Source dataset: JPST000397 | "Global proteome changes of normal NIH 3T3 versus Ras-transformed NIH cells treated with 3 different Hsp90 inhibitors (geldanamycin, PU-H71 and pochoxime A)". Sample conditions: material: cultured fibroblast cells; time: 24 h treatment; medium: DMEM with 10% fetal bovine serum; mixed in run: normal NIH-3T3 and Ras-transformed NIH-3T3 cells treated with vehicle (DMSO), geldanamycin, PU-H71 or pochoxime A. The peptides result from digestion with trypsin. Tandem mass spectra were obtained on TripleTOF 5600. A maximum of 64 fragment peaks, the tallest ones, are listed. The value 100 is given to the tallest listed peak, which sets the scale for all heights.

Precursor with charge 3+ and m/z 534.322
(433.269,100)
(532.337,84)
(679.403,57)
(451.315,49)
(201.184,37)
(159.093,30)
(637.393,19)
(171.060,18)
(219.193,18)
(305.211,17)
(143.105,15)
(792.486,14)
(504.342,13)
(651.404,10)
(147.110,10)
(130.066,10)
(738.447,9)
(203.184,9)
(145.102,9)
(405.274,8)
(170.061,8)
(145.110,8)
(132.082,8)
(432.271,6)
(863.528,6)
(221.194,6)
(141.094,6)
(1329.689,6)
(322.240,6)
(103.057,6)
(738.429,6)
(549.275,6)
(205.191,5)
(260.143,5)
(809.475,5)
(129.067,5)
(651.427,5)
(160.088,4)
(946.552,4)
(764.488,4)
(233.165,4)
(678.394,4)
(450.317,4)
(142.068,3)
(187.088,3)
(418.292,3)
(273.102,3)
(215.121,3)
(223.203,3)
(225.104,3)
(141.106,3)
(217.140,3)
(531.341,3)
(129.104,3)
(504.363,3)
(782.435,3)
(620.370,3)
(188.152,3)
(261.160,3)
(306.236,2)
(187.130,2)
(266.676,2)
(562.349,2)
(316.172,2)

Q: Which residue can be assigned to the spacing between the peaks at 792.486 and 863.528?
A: Observed 71.042, residue mass 71.037, matched to alanine (A).

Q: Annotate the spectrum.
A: 451.315 (y1); 637.393 (y2); 738.447 (y3); 809.475 (y4); 433.269 (b1); 532.337 (b2); 679.403 (b3); 792.486 (b4); 863.528 (b5); 620.370 (y2-17); 946.552 (b6-18); 405.274 (a1); 504.342 (a2); 651.404 (a3); 764.488 (a4); 233.165 (int(FL-28)); 261.160 (int(FL)); 159.093 (Imm-W); 305.211 (tag ion)

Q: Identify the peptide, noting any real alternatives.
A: [+304.2054]-QVFLATWK[+304.2054] (confidence 99%)